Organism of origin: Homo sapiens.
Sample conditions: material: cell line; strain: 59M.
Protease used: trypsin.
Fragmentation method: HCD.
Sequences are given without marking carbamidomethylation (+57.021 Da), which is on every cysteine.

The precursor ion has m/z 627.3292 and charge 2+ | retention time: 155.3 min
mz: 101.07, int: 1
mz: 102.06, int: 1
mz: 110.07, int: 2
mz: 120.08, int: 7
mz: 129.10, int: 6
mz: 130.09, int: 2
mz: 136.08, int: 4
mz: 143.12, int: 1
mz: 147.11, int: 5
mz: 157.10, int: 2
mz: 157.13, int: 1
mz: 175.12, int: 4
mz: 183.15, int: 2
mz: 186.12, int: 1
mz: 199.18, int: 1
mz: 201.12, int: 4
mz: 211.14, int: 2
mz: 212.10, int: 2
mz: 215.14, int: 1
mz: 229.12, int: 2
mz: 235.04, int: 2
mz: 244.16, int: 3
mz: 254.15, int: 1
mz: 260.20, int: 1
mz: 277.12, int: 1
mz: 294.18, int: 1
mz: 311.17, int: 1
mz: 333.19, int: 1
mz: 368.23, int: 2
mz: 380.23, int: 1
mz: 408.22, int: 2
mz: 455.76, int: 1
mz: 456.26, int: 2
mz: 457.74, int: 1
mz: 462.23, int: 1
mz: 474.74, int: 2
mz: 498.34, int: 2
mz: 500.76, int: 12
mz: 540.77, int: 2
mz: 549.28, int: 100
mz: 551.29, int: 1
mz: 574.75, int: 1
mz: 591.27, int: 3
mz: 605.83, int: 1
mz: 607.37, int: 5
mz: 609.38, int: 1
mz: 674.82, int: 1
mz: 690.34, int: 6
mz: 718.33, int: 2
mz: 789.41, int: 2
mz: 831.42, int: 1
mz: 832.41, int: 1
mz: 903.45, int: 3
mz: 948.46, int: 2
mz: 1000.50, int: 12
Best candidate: [Carbamyl]-LPPNVVEESAR, probability 0.99
Modified residues: carbamylation on the N-terminus
Calculated mass: 1252.6412 Da
Protein match: Alpha-2-macroglobulin (A2M, P01023)
Residues: 935-945
Taxon: Homo sapiens
What each peak is: [(175.12, "y1"), (333.19, "y3"), (462.23, "y4"), (591.27, "y5"), (690.34, "y6"), (789.41, "y7"), (903.45, "y8"), (1000.50, "y9"), (500.76, "y9^2"), (549.28, "y10^2"), (157.10, "b1"), (254.15, "b2"), (540.77, "y10-NH3^2"), (129.10, "a1"), (201.12, "int(VE-CO)"), (212.10, "int(PN)"), (229.12, "int(VE)"), (311.17, "int(PNV)"), (408.22, "int(PPNV)"), (102.06, "immonium E")]